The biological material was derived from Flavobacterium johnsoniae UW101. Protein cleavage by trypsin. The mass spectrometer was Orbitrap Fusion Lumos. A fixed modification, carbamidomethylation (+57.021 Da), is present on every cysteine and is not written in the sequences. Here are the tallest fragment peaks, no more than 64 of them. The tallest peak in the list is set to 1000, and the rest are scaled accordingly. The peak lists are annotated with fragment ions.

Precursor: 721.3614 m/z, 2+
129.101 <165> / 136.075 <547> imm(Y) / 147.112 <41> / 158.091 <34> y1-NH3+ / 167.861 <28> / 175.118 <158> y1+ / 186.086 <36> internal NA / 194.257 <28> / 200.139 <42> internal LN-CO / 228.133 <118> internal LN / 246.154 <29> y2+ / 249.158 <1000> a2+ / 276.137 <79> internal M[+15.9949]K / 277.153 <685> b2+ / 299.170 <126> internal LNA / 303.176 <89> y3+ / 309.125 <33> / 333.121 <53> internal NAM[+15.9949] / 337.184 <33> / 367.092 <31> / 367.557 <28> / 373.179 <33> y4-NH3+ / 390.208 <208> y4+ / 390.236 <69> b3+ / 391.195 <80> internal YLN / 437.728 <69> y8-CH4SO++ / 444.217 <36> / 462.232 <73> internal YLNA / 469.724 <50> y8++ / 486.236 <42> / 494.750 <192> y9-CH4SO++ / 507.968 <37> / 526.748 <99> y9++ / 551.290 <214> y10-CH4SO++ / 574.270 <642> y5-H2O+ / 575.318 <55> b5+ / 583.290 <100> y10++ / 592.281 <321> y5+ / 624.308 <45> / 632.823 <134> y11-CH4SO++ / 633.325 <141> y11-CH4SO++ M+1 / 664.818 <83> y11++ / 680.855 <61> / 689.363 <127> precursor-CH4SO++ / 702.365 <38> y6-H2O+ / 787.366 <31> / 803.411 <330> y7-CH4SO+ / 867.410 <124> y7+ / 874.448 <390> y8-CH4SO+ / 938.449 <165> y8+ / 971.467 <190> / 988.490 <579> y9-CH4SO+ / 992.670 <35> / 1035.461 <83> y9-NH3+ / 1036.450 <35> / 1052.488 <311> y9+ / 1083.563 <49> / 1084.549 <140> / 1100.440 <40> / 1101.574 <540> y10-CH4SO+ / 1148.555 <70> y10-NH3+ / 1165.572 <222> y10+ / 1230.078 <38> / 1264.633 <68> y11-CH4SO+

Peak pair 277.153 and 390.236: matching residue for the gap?
The distance between the peaks is 113.083, which fits the residue mass of leucine or isoleucine (L/I), 113.084.

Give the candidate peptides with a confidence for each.
1) IYLNAM[+15.9949]KW[+15.9949]SGAR (90%)

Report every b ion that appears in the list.
b2, b3 and b5.

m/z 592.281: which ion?
The signal at m/z 592.281 corresponds to y5+, namely the last 5 residues (WSGAR), charge 1+.

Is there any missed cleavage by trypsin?
Uncut after K7; total 1.